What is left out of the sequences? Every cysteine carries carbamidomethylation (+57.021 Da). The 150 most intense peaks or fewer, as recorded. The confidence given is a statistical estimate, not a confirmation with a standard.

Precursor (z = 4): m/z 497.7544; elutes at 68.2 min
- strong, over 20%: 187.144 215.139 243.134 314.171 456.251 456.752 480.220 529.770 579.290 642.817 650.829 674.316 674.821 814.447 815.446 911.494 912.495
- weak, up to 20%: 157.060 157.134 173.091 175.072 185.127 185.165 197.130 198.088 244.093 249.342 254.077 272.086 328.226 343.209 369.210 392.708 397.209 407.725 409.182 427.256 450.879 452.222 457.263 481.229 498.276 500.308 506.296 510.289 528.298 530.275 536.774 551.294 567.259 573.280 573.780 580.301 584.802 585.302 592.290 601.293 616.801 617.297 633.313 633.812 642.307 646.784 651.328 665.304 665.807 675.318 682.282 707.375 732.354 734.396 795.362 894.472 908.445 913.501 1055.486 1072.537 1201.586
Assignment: TLLEALDSSM[+15.9949]PPSRPTEK
Estimated confidence: 0.99
Competing matches: -
Modified residues: oxidation on M10 | Theoretical neutral mass: 1986.9932 Da | Precursor error: -2.4 ppm | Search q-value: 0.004 | Organism: Ramazzottius varieornatus | Measured neutral mass: 1986.988 Da
Annotation:
157.060,int SS-H2O
157.134,int AL-CO
175.072,int SS
185.127,int AL
187.144,a2
197.130,b2-H2O
215.139,b2
243.134,int LE
314.171,int LEA
328.226,b3
407.725,y7++
427.256,int LLEA
456.251,y8++
456.752,y8++ isotope
457.263,b4
500.308,a5
510.289,b5-H2O
528.298,b5
529.770,y9++
530.275,y9++ isotope
573.280,y10++
573.780,y10++ isotope
584.802,y11-CH4SO++
585.302,y11-CH4SO++ isotope
616.801,y11++
617.297,y11++ isotope
665.304,y12-H2O++
665.807,y12-H2O++ isotope
674.316,y12++
674.821,y12++ isotope
675.318,y12++ 2nd isotope
814.447,y7
815.446,y7 isotope
894.472,y8-NH3
911.494,y8
912.495,y8 isotope
913.501,y8 2nd isotope

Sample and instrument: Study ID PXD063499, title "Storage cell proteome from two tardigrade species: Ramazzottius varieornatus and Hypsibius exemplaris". The study's record names Ramazzottius varieornatus and Hypsibius exemplaris. Sample details: material: storage cells; treatment: starved 48 h. Digested with trypsin. Spectra from Orbitrap Exploris 480, fragmentation method HCD.